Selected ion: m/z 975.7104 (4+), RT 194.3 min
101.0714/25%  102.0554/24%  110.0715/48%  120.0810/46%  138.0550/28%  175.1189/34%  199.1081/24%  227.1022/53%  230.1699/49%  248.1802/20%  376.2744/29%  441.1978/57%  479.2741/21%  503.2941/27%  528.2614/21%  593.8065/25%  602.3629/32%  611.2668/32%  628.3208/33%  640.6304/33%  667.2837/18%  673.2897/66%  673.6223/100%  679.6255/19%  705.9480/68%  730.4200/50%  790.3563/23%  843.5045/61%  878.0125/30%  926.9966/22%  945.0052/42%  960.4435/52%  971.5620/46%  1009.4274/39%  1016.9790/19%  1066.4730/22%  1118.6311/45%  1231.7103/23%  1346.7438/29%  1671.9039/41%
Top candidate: [TMT6plex]-K[TMT6plex]AS[Phospho]DDGGDS[Phospho]PEHDADIPEVDLFQLQVNTLR
Posterior probability: 0.90
Mods: a TMT 6/10/11-plex tag on the N-terminus, a TMT 6/10/11-plex tag on K1, phosphorylation on S3 and phosphorylation on S9 | Calculated mass: 3898.8069 Da | From protein: Histone deacetylase complex subunit SAP30L (Sap30l, Q5SQF8) | Residues: 90-119 | Observed mass: 3898.812 Da
Fragment assignments: b15+++ at 705.9480, y7 at 843.5045, internal PEVD at 441.1978, internal PE at 227.1022, y6 at 730.4200, intact tag at 230.1699, immonium H at 110.0715, immonium F at 120.0810, y8 at 971.5620, y9 at 1118.6311, y14 at 1671.9039, b15-H3PO4++ at 1009.4274, y1 at 175.1189, y5 at 602.3629, y11 at 1346.7438, y4 at 503.2941, immonium Q at 101.0714, b8-H3PO4++ at 593.8065, immonium E at 102.0554, internal PE-CO at 199.1081, b11-H3PO4++ at 790.3563, y10 at 1231.7103, b5++ at 528.2614, b5-H3PO4++ at 479.2741

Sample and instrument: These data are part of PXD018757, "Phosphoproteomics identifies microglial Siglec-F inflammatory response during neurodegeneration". Organism: Mus musculus. The sample: method: TMT labelled, phosphopeptide enrichment, LC-MS/MS. Protease for the digest: trypsin. Fragmented using HCD.